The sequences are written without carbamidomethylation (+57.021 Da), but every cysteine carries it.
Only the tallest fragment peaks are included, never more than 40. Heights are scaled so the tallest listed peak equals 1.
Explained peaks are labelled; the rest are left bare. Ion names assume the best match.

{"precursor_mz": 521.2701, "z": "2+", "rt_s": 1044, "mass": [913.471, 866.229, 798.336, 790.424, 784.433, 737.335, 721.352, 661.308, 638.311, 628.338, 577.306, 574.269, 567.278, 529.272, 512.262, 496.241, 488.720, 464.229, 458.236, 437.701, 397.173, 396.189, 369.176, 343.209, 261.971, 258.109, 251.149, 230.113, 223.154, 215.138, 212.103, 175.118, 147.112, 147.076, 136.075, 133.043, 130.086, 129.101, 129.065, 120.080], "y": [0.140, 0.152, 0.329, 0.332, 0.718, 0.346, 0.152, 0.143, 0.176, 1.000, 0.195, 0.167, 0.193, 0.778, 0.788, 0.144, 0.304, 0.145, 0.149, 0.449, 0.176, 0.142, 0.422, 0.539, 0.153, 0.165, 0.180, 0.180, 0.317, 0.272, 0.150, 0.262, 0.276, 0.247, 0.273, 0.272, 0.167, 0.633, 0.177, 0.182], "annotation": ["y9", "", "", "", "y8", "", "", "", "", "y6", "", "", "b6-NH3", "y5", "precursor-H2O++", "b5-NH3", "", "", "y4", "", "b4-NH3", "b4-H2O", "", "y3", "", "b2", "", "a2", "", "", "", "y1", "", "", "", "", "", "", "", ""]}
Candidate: QEGVVADAPR (very strong, 99%)
Mods: none
Molecular formula: C43H72N14O16
Precursor error: +0.6 ppm
Share of listed intensity explained: 45%
Cleavages seen: 7 of 9
From protein: Alcohol dehydrogenase transcription factor myb/sant-like protein (lido-9, O17149)
Location: 6-15
Precursor neutral mass: 1040.526 Da
Order taken from the database: G3-V4, A8-P9

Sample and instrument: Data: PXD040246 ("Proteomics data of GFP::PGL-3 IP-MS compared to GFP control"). The sample material stems from Caenorhabditis elegans. The sample: material: embryos; treatment: heat stress (26 °C); extract: GFP-Trap immunoprecipitation. Proteolytic enzyme: trypsin. Peptides were fragmented with HCD and the spectra were recorded on Orbitrap Exploris 480.